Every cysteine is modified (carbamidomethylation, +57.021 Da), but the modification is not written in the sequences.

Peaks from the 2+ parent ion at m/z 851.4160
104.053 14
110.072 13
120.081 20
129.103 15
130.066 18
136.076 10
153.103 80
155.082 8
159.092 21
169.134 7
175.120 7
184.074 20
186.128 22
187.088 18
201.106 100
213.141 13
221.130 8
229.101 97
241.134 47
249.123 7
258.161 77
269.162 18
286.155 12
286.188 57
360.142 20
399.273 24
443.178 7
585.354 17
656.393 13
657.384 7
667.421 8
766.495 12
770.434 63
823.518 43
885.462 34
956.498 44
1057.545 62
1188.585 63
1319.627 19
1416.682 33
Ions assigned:
  286.188 y2
  399.273 y3
  585.354 y4
  656.393 y5
  770.434 y6
  885.462 y7
  956.498 y8
  1057.545 y9
  1188.585 y10
  1319.627 y11
  1416.682 y12
  286.155 b2
  269.162 y2-NH3
  258.161 a2
  201.106 int. PM-CO
  229.101 int. PM
  360.142 int. PMM
  104.053 imm. M
  159.092 imm. W
Candidates, best first:
1. WVPMMTADNAWLPR(me) (65%)
Observed mass: 1700.817 Da

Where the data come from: Derived from Neurospora crassa. Sample conditions: strain: FGSC 2489; genotype: wild type; medium: Vogel's salts, pre-grown on 2% sucrose; treatment: cellobiose; dose: 0.5%; time: 2 minute. Protease: trypsin. The peptides were measured on Q Exactive.